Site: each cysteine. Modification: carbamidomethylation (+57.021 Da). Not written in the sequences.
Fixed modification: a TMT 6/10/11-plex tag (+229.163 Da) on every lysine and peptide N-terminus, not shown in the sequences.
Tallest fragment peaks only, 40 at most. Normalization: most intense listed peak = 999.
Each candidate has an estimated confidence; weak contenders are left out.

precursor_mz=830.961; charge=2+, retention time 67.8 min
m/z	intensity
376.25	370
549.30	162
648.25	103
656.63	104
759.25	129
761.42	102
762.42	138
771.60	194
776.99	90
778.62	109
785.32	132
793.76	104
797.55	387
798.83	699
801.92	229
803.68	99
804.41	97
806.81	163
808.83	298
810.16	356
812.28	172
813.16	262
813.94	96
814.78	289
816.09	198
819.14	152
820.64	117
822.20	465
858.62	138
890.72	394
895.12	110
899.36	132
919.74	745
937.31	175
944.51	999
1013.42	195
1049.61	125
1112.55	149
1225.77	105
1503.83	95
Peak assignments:
m/z 376.25: y(1)
m/z 812.28: y(4)
m/z 899.36: y(5)
m/z 1013.42: y(6)
m/z 1112.55: y(7)
m/z 549.30: b(3)
m/z 648.25: b(4)
m/z 762.42: b(5)
m/z 822.20: parent-H2O^2
Possible sequences:
- TAFVNSCYIK (confidence 99%)
Modified residues: only the fixed ones
Molecular formula: C70[13C]8H123N15[15N]2O20S
Intensity explained: 21%
Bonds covered: 5 of 9
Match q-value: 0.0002
Protein match: Large ribosomal subunit protein mL44 (MRPL44, Q9H9J2)
Location: 90-99
Species: Homo sapiens
Residues the ladder does not order: T1-F3, C7-I9

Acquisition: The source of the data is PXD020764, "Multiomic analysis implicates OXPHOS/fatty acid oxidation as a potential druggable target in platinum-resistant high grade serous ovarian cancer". The specimen is from Homo sapiens. The sample: material: cells; health: high grade serous ovarian cancer; extract: acetyl-lysine peptide enrichment (acetylome); multiplexed conditions: cell line pairs (platinum-sensitive and resistant), carboplatin 8 h, 24 h or vehicle, plus bridge channel. The proteins had been digested by trypsin. The fragmentation method was CID, and the measurements were made on Orbitrap Fusion. Expect fragment mass errors of up to 0.5 m/z.